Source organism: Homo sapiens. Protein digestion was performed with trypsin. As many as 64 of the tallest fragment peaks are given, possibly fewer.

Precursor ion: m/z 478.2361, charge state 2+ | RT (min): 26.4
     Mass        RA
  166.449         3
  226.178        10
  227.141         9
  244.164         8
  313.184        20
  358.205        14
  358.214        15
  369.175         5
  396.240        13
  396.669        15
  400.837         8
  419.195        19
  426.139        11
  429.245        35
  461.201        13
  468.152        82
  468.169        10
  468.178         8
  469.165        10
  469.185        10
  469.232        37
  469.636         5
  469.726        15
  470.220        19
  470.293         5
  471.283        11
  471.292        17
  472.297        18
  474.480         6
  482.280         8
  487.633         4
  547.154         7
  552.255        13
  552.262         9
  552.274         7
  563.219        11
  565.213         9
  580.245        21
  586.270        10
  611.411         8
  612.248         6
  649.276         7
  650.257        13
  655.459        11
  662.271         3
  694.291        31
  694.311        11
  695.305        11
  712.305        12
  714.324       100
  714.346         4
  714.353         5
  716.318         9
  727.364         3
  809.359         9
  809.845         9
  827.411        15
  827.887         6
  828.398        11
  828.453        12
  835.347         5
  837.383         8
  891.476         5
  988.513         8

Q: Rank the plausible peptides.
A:
#1 QLY[+79.9663]LNPK (secure, 99%)

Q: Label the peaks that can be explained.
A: 714.324 -> y5, 468.152 -> b3-NH3, 469.232 -> parent-H2O²⁺, 429.245 -> parent-H3PO4²⁺, 694.291 -> b5-H2O, 580.245 -> b4-H2O, 471.292 -> y4, 469.726 -> parent-NH3²⁺, 827.411 -> y6, 358.205 -> y3, 712.305 -> b5, 227.141 -> y2-NH3, 809.359 -> b6, 244.164 -> y2

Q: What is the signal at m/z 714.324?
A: The identity of the m/z 714.324 peak is y5: the last 5 residues (YLNPK), charge 1+.

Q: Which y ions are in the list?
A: y2, y3, y4, y5 and y6.